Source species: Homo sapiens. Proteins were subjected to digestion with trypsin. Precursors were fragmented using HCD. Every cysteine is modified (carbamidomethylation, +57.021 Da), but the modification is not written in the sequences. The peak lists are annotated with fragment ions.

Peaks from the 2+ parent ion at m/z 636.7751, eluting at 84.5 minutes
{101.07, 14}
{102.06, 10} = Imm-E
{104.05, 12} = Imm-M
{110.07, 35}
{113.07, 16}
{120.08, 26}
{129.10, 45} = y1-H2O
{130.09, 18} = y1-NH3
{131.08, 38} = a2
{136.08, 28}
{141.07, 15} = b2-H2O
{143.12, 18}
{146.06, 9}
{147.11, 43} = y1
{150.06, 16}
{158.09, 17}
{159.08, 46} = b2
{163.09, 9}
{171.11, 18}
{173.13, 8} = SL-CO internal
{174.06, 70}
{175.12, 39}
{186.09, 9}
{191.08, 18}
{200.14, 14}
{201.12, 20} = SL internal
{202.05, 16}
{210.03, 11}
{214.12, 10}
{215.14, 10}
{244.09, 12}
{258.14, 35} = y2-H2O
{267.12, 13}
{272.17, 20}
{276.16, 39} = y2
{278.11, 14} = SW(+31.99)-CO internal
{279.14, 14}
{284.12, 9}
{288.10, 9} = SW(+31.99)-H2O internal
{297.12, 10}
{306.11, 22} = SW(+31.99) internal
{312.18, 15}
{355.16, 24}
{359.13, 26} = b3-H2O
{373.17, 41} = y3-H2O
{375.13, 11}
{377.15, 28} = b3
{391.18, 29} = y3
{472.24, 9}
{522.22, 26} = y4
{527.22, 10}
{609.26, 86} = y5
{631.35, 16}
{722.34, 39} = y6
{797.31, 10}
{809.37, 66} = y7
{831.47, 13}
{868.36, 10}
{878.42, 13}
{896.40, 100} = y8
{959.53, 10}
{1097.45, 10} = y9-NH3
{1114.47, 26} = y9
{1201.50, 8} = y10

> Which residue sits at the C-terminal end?
Residue: lysine (K).

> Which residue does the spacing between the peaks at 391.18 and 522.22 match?
The observed gap, 131.04, agrees with the residue mass of methionine (M), 131.04.

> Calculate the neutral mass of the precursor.
1271.536 Da, from (m/z − 1.00728) × 2.

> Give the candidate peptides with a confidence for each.
ASW(+31.99)SSLSMDEK - 0.90

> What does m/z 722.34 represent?
Peak at m/z 722.34, assigned y6: the last 6 residues (LSMDEK), charge 1+.

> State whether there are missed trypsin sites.
None.